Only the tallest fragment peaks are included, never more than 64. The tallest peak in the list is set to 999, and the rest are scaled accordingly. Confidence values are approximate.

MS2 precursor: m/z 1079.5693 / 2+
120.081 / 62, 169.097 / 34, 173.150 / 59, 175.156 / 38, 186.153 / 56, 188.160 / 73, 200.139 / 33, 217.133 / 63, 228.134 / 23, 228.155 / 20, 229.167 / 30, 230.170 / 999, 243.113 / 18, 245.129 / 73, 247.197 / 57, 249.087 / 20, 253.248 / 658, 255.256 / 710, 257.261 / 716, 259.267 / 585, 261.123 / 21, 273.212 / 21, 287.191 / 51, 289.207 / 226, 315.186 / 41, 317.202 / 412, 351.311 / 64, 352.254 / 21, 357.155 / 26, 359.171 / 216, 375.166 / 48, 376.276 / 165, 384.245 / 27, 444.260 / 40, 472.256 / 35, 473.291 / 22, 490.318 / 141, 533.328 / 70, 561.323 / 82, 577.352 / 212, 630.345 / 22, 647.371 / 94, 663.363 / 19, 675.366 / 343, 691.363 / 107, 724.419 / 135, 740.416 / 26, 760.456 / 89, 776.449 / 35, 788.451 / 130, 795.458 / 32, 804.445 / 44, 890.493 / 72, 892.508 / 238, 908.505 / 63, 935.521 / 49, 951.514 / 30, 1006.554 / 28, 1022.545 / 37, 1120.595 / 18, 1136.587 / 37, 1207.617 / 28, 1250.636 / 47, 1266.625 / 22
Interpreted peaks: {"120.081": "imm. F", "230.170": "whole tag", "289.207": "a1", "317.202": "b1", "359.171": "int. PFN", "376.276": "y1", "472.256": "int. PFNI", "473.291": "y2-NH3", "490.318": "y2", "533.328": "a3", "561.323": "b3", "577.352": "y3", "647.371": "a4", "675.366": "b4", "724.419": "y4", "760.456": "a5", "788.451": "b5", "795.458": "y5", "890.493": "y6-H2O", "908.505": "y6", "935.521": "b6", "1022.545": "b7", "1136.587": "b8", "1250.636": "b9"}
First choice: [TMT6plex]-SPFNIFSNNP[Oxidation]AFSNK[TMT6plex], leaning
Neutral mass: 2157.124 Da

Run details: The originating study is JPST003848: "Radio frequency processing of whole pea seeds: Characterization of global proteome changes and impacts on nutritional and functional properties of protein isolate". Organism(s): Lathyrus oleraceus subsp. oleraceus. Recorded for this sample: material: seed protein isolate. enzyme=trypsin. Instrument | Q Exactive.